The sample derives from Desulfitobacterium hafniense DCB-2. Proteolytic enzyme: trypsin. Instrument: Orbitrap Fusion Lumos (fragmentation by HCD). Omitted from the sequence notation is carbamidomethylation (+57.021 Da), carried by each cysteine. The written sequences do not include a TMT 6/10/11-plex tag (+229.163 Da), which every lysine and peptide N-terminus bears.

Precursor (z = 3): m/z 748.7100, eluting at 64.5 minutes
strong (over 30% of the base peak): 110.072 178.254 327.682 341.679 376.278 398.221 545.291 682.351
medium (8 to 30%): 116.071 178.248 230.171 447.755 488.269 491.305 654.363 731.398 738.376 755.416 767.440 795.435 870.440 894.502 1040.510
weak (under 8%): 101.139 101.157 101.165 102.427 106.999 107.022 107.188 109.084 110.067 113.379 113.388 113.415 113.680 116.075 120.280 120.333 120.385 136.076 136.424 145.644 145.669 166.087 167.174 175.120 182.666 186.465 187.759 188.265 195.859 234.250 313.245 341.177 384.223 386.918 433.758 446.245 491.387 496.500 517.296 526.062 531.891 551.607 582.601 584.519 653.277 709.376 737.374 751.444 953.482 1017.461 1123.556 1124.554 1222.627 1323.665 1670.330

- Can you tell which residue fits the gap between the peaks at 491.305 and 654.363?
  The spacing of 163.058 matches tyrosine (Y), whose residue mass is 163.063.

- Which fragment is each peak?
  b5 2+ 341.679, b4 545.291, b5 682.351, Imm-H 110.072, y1 376.278, b6 2+ 398.221, y3 654.363, y4 755.416, cleaved tag 230.171, y2 491.305, b6 795.435, b3 488.269, b7 2+ 447.755, y7-CH4SO 1040.510, b7 894.502, y5 870.440, a6 767.440, y6-CH4SO 953.482, a4 517.296, Imm-Y 136.076

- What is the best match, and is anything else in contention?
  NGSGHLVVM(ox)SM(ox)DTYDK (prob. 99%)

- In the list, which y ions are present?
  y1, y2, y3, y4 and y5.

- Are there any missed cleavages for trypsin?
  Zero missed sites.